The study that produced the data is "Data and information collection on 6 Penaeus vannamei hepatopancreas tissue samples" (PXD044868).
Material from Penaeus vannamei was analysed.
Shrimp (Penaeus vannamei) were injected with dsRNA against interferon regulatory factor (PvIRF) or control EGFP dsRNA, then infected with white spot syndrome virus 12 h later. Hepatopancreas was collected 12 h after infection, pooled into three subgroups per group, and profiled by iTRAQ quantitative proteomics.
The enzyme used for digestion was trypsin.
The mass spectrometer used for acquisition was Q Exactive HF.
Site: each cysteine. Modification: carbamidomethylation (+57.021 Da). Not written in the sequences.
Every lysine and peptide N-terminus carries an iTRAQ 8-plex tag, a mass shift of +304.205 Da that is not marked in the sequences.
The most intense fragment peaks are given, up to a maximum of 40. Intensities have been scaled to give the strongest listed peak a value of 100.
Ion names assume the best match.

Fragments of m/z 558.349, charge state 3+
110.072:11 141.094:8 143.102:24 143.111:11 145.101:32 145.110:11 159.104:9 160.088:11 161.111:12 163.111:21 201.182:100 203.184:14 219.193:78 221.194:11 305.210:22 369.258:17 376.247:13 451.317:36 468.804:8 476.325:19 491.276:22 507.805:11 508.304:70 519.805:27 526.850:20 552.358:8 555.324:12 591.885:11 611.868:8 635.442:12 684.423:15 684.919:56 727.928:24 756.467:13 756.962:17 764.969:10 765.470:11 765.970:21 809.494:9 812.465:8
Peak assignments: 451.317 y1, 519.805 b4++, 305.210 whole tag, 491.276 b2, 635.442 y3, 555.324 b5++, 591.885 y5++, 611.868 b6++
Shortlist: {"EGKDAIK": "high, 90%"}
Share of listed intensity explained: 17% | Cleavages seen: 4 of 6 | Protein match: Methyltransferase FkbM domain-containing protein (C7M84_001302, A0A423TU29) | Position in protein: 219-225 | Measured neutral mass: 1672.025 Da | Order not shown by the fragments: E1-G2, K3-D4